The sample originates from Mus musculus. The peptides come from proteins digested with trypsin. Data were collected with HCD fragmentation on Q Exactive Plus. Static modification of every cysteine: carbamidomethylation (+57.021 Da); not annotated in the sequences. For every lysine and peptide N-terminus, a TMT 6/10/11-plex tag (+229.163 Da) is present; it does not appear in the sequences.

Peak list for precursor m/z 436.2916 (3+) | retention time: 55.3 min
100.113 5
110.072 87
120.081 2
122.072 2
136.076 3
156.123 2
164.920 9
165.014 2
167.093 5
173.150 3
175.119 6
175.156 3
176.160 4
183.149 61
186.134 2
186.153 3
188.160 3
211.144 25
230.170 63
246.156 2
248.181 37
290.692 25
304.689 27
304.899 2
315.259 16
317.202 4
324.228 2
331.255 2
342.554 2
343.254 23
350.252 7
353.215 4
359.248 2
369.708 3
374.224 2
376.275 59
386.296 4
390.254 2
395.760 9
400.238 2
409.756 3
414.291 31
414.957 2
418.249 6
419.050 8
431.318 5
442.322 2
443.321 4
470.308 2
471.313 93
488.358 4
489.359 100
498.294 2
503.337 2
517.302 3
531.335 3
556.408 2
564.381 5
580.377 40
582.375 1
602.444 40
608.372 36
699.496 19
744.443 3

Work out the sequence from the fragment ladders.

Precursor m/z 436.2916 at 3+ works out to 1305.853 Da neutral mass.

y series from the C-terminal end, starting value H2O + H+ (19.018):
y1 376.275: +357.257 = K(+229.16)
y2 489.359: +113.084 = L/I
y3 602.444: +113.085 = L/I
y4 699.496: +97.052 = P
From the final y ion to the full peptide (MH+): 607.36 = a gap (residues unknown)

Start at 1.007 (a proton) and follow the b series from the N-terminus:
b1 343.254: +342.247 = L/I with the terminal +229.16
b2 414.291: +71.037 = A
b3 471.313: +57.022 = G
b4 608.372: +137.059 = H

LAGHPLLK is the matched peptide, and its calculated mass is 1305.854 Da. These steps cannot tell L from I.

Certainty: 0.99
Fragment ions: Imm-H 110.072, PL-CO internal 183.149, PL internal 211.144, tag ion 230.170, b4++ 304.689, a1 315.259, PLL internal 324.228, b1 343.254, y4++ 350.252, b5++ 353.215, y1-NH3 359.248, y1 376.275, a2 386.296, b6++ 409.756, b2 414.291, a3 443.321, b3 471.313, y2 489.359, a4 580.377, y3 602.444, b4 608.372, y4 699.496